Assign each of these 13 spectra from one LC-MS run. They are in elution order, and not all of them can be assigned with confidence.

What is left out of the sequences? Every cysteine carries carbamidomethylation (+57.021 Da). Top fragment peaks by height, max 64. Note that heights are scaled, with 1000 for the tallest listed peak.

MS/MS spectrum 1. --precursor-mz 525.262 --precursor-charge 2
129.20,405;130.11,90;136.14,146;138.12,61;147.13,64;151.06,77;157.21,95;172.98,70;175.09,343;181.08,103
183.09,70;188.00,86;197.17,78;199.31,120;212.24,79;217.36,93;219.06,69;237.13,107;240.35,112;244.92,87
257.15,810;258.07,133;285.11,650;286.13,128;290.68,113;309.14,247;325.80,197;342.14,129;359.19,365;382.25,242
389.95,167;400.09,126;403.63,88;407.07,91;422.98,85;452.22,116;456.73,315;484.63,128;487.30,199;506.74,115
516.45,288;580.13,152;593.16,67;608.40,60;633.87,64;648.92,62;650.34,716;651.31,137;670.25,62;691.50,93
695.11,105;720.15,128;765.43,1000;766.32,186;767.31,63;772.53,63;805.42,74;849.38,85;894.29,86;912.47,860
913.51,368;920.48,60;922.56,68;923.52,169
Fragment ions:
175.09: y1+
359.19: y3+
487.30: y4+
650.34: y5+
325.80: y5++
765.43: y6+
912.47: y7+
456.73: y7++
285.11: b2+
400.09: b3+
342.14: y3-NH3+
257.15: a2+
516.45: parent-H2O++
136.14: imm(Y)
651.31: y5+ iso1
766.32: y6+ iso1
913.51: y7+ iso1
First choice: HFDYKPSR (99%)
Molecular formula: C48H68N14O13; Calculated mass: 1048.5090 Da; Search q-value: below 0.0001; Precursor neutral mass: 1048.509 Da

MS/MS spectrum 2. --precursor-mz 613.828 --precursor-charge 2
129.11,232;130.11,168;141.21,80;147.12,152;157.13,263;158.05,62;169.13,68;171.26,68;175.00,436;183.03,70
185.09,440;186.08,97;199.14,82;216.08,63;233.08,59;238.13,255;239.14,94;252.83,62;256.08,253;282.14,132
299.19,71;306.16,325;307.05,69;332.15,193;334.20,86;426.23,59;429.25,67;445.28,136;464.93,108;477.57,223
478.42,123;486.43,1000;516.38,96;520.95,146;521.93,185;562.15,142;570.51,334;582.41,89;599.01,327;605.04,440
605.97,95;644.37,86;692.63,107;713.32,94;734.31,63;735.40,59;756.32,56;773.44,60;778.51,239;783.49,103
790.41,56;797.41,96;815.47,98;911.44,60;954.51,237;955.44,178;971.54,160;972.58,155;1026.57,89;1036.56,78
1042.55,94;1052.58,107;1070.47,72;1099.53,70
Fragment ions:
175.00: y1+
644.37: y5+
773.44: y6+
971.54: y8+
486.43: y8++
1042.55: y9+
521.93: y9++
570.51: y10++
185.09: b2+
256.08: b3+
783.49: b8+
1052.58: b10+
756.32: y6-NH3+
954.51: y8-NH3+
238.13: b3-H2O+
157.13: a2+ or y1-H2O+
605.04: parent-H2O++
955.44: y8-NH3+ iso1
First choice: SPAPTEAELRR (99%)
Molecular formula: C51H87N17O18; Calculated mass: 1225.6415 Da; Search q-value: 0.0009; Precursor neutral mass: 1225.641 Da

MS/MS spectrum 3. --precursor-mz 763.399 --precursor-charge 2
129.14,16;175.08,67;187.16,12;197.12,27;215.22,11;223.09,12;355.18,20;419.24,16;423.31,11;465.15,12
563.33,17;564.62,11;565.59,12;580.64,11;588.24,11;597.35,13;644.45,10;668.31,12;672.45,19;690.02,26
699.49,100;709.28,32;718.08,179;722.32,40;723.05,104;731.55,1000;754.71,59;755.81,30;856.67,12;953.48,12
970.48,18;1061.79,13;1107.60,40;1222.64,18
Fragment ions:
175.08: y1+
597.35: y5+
1107.60: y10+
690.02: y12++
First choice: M[Oxidation]RDHNSTAPVLIR (90%)
Molecular formula: C63H108N22O20S; Calculated mass: 1524.7831 Da; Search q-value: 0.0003; Precursor neutral mass: 1524.783 Da

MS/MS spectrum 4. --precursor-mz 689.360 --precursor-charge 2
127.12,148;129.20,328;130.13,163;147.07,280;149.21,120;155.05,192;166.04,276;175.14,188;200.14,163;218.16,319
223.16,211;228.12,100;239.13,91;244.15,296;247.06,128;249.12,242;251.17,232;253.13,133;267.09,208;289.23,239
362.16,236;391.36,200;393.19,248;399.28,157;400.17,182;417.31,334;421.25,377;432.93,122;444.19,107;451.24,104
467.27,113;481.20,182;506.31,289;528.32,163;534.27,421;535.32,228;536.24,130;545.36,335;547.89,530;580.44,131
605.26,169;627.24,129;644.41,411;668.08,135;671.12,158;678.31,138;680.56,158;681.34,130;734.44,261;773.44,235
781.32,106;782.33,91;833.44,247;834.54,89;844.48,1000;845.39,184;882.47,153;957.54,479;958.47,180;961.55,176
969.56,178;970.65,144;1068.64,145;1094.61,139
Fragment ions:
147.07: y1+
218.16: y2+
289.23: y3+
417.31: y4+
545.36: y5+
644.41: y6+
773.44: y7+
844.48: y8+
957.54: y9+
1094.61: y10+
547.89: y10++
155.05: b2+
421.25: b4+
534.27: b5+
605.26: b6+
734.44: b7+
833.44: b8+
961.55: b9+
129.20: y1-H2O+
200.14: y2-H2O+
399.28: y4-H2O+
528.32: y5-NH3+
127.12: a2+
393.19: a4+
506.31: a5+
680.56: parent-H2O++
834.54: b8+ iso1
845.39: y8+ iso1
958.47: y9+ iso1
First choice: GPEHLAEVQQAAK (99%)
Molecular formula: C59H96N18O20; Calculated mass: 1376.7048 Da; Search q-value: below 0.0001; Precursor neutral mass: 1376.705 Da

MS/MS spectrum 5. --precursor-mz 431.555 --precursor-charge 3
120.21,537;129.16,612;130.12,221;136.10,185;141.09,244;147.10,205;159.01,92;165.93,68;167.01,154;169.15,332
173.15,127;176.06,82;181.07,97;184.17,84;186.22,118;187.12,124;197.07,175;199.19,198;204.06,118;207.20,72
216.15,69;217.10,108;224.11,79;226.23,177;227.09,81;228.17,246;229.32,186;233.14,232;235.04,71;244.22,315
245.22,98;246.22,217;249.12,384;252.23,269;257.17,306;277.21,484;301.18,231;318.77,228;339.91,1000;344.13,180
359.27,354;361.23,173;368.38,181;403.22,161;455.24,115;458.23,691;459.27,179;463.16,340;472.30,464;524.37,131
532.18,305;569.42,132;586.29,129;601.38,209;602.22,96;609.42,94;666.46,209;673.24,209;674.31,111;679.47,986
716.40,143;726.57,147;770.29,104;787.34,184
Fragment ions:
361.23: y2+
458.23: y3+
586.29: y4+
673.24: y5+
787.34: y6+
463.16: y7++
169.15: b2+
344.13: y2-NH3+
141.09: a2+
228.17: a3+
159.01: imm(W)
459.27: y3+ iso1
674.31: y5+ iso1
First choice: APSLHNSQPWR (99%)
Molecular formula: C57H85N19O16; Calculated mass: 1291.6422 Da; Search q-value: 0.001; Precursor neutral mass: 1291.643 Da

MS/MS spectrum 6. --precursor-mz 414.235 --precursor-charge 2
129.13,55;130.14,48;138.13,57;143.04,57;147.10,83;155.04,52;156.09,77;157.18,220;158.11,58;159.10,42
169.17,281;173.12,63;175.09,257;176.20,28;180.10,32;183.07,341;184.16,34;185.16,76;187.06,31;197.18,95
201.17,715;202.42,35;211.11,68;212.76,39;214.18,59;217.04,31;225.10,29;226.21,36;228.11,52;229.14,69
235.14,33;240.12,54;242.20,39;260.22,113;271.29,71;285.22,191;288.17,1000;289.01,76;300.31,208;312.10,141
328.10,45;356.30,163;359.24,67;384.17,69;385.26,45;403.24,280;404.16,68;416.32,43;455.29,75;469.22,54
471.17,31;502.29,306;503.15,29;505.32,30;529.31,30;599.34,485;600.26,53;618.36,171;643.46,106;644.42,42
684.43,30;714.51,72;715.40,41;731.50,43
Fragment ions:
175.09: y1+
288.17: y2+
403.24: y3+
502.29: y4+
599.34: y5+
300.31: y5++
229.14: b2+
157.18: y1-H2O+
211.11: b2-H2O+
201.17: a2+
404.16: y3+ iso1
503.15: y4+ iso1
600.26: y5+ iso1
First choice: EVPVDLR (99%)
Molecular formula: C36H62N10O12; Calculated mass: 826.4549 Da; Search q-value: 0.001; Precursor neutral mass: 826.455 Da

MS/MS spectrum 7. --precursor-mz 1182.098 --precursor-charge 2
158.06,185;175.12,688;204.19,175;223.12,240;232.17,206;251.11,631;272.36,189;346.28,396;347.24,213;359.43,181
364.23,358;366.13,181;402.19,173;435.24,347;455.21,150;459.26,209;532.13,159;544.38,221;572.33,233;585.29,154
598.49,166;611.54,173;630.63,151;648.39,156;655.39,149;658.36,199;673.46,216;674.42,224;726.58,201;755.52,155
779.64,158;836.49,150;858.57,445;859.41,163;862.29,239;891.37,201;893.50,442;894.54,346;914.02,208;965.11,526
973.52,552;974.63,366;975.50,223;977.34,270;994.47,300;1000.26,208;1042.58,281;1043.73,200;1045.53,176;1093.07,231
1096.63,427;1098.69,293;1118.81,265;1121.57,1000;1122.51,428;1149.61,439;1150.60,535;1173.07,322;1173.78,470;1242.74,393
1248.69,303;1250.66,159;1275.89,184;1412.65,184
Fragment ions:
175.12: y1+
459.26: y4+
658.36: y6+
858.57: y8+
973.52: y9+
965.11: y19++
251.11: b2+
364.23: b3+
435.24: b4+
572.33: b5+
673.46: b6+
158.06: y1-NH3+
346.28: b3-H2O+
655.39: b6-H2O+
223.12: a2+
544.38: a5+
1173.07: parent-H2O++
859.41: y8+ iso1
974.63: y9+ iso1
First choice: HLLAHTSGVAMNSADTVAQVGQR (99%)
Molecular formula: C98H163N33O33S; Calculated mass: 2362.1812 Da; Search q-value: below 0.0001; Precursor neutral mass: 2362.181 Da

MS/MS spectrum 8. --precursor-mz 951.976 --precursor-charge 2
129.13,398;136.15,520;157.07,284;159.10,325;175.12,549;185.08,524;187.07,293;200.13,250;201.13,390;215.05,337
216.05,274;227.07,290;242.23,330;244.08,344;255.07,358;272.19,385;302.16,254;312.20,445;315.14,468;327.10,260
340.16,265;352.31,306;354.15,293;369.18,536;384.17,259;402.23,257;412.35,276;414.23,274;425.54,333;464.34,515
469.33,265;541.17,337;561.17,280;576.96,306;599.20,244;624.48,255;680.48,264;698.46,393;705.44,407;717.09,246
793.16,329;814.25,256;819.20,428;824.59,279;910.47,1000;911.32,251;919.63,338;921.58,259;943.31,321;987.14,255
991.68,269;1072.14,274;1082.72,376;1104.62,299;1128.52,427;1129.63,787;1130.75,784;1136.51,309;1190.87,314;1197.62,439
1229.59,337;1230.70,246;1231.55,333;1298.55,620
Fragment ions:
175.12: y1+
272.19: y2+
369.18: y3+
698.46: y6+
910.47: y8+
1082.72: y10+
1197.62: y11+
599.20: y11++
1298.55: y12+
157.07: y1-H2O+
680.48: y6-H2O+
943.31: parent-H2O++
911.32: y8+ iso1
First choice: YGITGITDATPDLSEPPR (90%)
Molecular formula: C83H131N21O30; Calculated mass: 1901.9371 Da; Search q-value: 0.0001; Precursor neutral mass: 1901.937 Da

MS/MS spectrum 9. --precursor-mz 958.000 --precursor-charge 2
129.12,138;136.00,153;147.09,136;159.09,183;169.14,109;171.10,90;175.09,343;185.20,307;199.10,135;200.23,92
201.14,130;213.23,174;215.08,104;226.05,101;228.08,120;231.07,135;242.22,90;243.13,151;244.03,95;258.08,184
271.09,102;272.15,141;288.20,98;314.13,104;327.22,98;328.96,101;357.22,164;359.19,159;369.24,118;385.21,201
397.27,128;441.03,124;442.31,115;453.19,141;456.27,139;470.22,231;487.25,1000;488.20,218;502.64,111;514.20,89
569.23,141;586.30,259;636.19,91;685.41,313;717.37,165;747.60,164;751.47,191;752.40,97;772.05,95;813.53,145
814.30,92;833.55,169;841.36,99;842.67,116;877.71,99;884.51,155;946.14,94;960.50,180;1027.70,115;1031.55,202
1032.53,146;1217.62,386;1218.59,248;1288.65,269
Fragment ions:
175.09: y1+
487.25: y4+
586.30: y5+
685.41: y6+
813.53: y7+
960.50: y8+
1031.55: y9+
1217.62: y11+
1288.65: y12+
213.23: b2+
385.21: b4+
884.51: b9+
185.20: a2+
242.22: a3+
357.22: a4+
470.22: y4-NH3+ or a5+
488.20: y4+ iso1
1032.53: y9+ iso1
1218.59: y11+ iso1
First choice: LVGDIEAGEAFQVVPSQR (99%)
Molecular formula: C84H135N23O28; Calculated mass: 1913.9847 Da; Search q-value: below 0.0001; Precursor neutral mass: 1913.985 Da

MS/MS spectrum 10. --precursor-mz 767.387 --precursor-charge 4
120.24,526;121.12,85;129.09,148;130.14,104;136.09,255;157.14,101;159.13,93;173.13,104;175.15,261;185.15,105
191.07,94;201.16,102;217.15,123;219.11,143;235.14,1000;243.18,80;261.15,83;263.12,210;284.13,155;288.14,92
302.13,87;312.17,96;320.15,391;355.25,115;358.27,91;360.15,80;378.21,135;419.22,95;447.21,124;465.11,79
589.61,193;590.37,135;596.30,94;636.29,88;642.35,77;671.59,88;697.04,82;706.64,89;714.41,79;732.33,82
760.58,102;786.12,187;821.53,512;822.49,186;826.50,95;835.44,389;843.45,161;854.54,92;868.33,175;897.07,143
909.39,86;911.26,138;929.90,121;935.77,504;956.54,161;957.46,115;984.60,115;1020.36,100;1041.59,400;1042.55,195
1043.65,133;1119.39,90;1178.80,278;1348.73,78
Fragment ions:
175.15: y1+
312.17: y2+
821.53: y6+
984.60: y7+
1041.59: y8+
671.59: y10++
596.30: y14+++
1020.36: y16++
786.12: y19+++
835.44: y20+++
868.33: y21+++
935.77: y23+++
263.12: b2+
378.21: b3+
465.11: b4+
360.15: b3-H2O+
447.21: b4-H2O+
854.54: b15-H2O++
235.14: a2+
1178.80: y19++ or y9+
120.24: imm(F)
136.09: imm(Y)
159.13: imm(W)
822.49: y6+ iso1
1042.55: y8+ iso1
First choice: DFDSVFTTDRPIIFAYHGYPWLIHR (99%)
Molecular formula: C147H204N36O37; Calculated mass: 3065.5188 Da; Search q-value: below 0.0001; Precursor neutral mass: 3065.519 Da

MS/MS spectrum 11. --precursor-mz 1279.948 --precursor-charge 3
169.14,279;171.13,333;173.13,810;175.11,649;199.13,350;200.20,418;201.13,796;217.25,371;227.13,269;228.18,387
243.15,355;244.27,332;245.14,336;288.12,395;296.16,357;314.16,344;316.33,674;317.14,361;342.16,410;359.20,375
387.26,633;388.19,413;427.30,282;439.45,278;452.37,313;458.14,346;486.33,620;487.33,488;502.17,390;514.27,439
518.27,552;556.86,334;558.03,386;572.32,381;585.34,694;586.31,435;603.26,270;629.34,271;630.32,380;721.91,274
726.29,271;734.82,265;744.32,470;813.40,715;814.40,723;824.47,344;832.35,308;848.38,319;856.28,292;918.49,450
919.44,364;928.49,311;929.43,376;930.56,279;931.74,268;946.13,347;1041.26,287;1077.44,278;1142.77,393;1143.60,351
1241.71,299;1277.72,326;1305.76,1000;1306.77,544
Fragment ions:
175.11: y1+
288.12: y2+
813.40: y7+
928.49: y8+
1241.71: y11+
1077.44: y21++
201.13: b2+
629.34: b6+
918.49: b9+
929.43: b18++
173.13: a2+
First choice: SLESDPFAAVVIPEDDGDDQGPATAVVTLDGTTHEIR (90%)
Molecular formula: C164H257N43O63; Calculated mass: 3836.8228 Da; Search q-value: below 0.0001; Precursor neutral mass: 3836.822 Da

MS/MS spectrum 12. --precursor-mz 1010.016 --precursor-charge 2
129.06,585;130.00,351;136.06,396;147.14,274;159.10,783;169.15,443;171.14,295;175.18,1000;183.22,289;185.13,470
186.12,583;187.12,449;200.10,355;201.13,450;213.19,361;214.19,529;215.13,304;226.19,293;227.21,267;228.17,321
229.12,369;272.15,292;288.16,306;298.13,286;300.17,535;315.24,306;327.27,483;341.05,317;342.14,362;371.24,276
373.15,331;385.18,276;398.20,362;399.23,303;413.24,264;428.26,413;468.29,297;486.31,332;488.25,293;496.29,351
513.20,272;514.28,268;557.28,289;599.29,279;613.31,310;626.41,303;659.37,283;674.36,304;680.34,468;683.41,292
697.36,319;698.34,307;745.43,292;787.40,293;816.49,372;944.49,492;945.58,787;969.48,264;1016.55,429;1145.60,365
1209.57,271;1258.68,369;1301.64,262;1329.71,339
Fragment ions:
175.18: y1+
1209.57: y11+
214.19: b2+
327.27: b3+
398.20: b4+
513.20: b5+
626.41: b6+
697.36: b7+
288.16: y2-H2O+
680.34: b7-NH3+
186.12: a2+
First choice: NVLADLAIEAEAATM[Oxidation]LAMR (65%); or NVLADLAIEAEAATMLAM[Oxidation]R (25%)
Precursor neutral mass: 2018.017 Da

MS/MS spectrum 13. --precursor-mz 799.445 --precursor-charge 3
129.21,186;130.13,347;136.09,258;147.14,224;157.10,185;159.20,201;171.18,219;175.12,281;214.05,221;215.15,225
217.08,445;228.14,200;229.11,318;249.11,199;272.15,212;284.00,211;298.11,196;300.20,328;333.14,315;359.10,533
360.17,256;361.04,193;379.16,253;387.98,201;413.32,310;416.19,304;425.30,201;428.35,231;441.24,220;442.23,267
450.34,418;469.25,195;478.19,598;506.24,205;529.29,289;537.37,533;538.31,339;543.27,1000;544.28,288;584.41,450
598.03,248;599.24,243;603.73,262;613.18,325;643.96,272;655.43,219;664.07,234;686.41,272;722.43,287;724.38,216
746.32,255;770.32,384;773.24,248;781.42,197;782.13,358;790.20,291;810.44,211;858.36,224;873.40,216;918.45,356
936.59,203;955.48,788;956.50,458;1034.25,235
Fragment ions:
147.14: y1+
333.14: y2+
543.27: y4+
272.15: y4++
858.36: y7+
955.48: y8+
781.42: y13++
722.43: b8+
936.59: b10+
770.32: b15++
379.16: b4-NH3+
478.19: y8++ or b5-NH3+
918.45: b18-H2O++ or b10-H2O+
159.20: imm(W)
544.28: y4+ iso1
956.50: y8+ iso1
First choice: QPLGVVAGITPFNFPAMIPLWK (90%)
Molecular formula: C117H178N26O26S; Calculated mass: 2395.3126 Da; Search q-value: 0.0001; Precursor neutral mass: 2395.313 Da

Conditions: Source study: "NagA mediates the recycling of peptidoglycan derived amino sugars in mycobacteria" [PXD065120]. The sample under study is from Mycolicibacterium smegmatis. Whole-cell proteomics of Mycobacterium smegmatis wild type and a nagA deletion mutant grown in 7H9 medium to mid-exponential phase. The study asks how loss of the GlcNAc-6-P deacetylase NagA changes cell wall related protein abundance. Sample conditions: material: whole cells; medium: Middlebrook 7H9; time: mid-exponential phase (OD600 0.8); genotype: nagA deletion mutant. Cleavage enzyme: trypsin. The measurements were made on Orbitrap Fusion. Fragment m/z values are accurate only to about 0.5.